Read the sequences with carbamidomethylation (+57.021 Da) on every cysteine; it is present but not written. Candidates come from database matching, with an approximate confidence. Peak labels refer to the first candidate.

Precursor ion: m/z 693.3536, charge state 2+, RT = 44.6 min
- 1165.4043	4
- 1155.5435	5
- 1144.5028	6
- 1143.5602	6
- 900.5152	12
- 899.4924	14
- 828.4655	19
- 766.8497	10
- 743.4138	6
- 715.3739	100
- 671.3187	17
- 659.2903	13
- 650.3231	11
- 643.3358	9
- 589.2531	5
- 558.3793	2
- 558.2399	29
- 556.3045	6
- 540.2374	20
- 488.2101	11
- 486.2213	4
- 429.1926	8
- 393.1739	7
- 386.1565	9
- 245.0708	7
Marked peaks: 715.3739 (y7), 828.4655 (y8 +L), 899.4924 (y9 +A), 1143.5602 (y11 +DQ[+0.9840]), 558.2399 (b5), 671.3187 (b6 +L)
Plausible peptides:
  EIDQ[+0.9840]ALPGASVER 80%
  another sequence or form 20%
Neutral mass: 1384.693 Da

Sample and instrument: The sample analysed here came from Flavobacterium johnsoniae. Sample details: medium: CYE medium. Peptides were produced with trypsin as the protease. These spectra were measured on timsTOF Pro.